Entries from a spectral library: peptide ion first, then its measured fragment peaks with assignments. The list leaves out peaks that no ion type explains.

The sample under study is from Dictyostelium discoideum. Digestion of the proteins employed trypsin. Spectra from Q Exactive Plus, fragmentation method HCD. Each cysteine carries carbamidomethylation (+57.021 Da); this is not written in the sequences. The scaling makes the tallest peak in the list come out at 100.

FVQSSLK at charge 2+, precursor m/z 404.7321
- 129.103 = 34 "y1-H2O"
- 130.087 = 21 "y1-NH3"
- 147.113 = 29 "y1"
- 173.129 = 6 "int. SL-CO"
- 175.070 = 2 "int. SS"
- 198.087 = 2 "int. QS-H2O"
- 201.124 = 3 "int. SL"
- 216.098 = 2 "int. QS"
- 219.149 = 100 "a2"
- 228.134 = 4 "int. VQ"
- 247.145 = 29 "b2"
- 260.197 = 12 "y2"
- 285.119 = 4 "int. QSS-H2O"
- 303.127 = 2 "int. QSS"
- 331.198 = 3 "y6^2+"
- 347.229 = 13 "y3"
- 416.213 = 2 "int. QSSL"
- 434.260 = 20 "y4"
- 544.309 = 15 "y5-H2O"
- 545.292 = 29 "y5-NH3"
- 562.321 = 92 "y5"
- 661.388 = 20 "y6"
Est. probability: 99%

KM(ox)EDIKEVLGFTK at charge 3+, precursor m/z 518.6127
- 129.103 = 100 "y1-H2O"
- 130.087 = 25 "y1-NH3"
- 147.113 = 23 "y1"
- 212.139 = 5 "b2-CH4SO"
- 230.150 = 6 "y2-H2O"
- 248.161 = 22 "y2"
- 392.114 = 5 "int. M(ox)ED"
- 452.251 = 20 "y4"
- 456.210 = 12 "b4-CH4SO"
- 461.274 = 5 "y8^2+"
- 497.280 = 5 "p-CH4SO^3+"
- 503.181 = 6 "b4-NH3"
- 512.942 = 17 "p-NH3^3+"
- 565.334 = 17 "y5"
- 569.296 = 5 "b5-CH4SO"
- 775.434 = 6 "y7-H2O"
- 793.448 = 27 "y7"
Est. probability: 99%

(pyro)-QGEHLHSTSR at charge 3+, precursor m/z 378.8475
- 141.065 = 8 "a2"
- 158.093 = 18 "y1-NH3"
- 161.092 = 4 "int. ST-CO"
- 169.061 = 16 "b2"
- 175.119 = 40 "y1"
- 189.087 = 5 "int. ST"
- 216.615 = 4 "y4-H2O^2+"
- 223.156 = 35 "int. HL-CO"
- 245.125 = 18 "y2-NH3"
- 251.151 = 29 "int. HL"
- 262.152 = 19 "y2"
- 294.148 = 10 "y5^2+"
- 341.685 = 7 "y6-H2O^2+"
- 343.157 = 26 "b6^2+"
- 350.691 = 6 "y6^2+"
- 363.197 = 29 "y3"
- 372.844 = 45 "p-H2O^3+"
- 407.166 = 34 "a4"
- 417.153 = 8 "b4-H2O"
- 419.219 = 6 "y7^2+"
- 432.221 = 25 "y4-H2O"
- 435.162 = 56 "b4"
- 450.230 = 100 "y4"
- 548.245 = 7 "b5"
- 587.294 = 22 "y5"
Est. probability: 99%

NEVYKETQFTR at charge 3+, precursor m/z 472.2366
- 136.076 = 59 "Y immonium"
- 158.093 = 8 "y1-NH3"
- 175.119 = 26 "y1"
- 216.098 = 43 "a2"
- 226.083 = 24 "b2-H2O"
- 244.093 = 51 "b2"
- 276.168 = 18 "y2"
- 292.166 = 14 "int. YK"
- 343.161 = 15 "b3"
- 423.235 = 50 "y3"
- 455.244 = 29 "y7^2+"
- 466.235 = 13 "p-H2O^3+"
- 534.271 = 9 "y4-NH3"
- 536.775 = 72 "y8^2+"
- 586.309 = 100 "y9^2+"
- 650.830 = 16 "y10^2+"
- 652.347 = 34 "y5"
- 781.386 = 59 "y6"
- 909.478 = 22 "y7"
Est. probability: 99%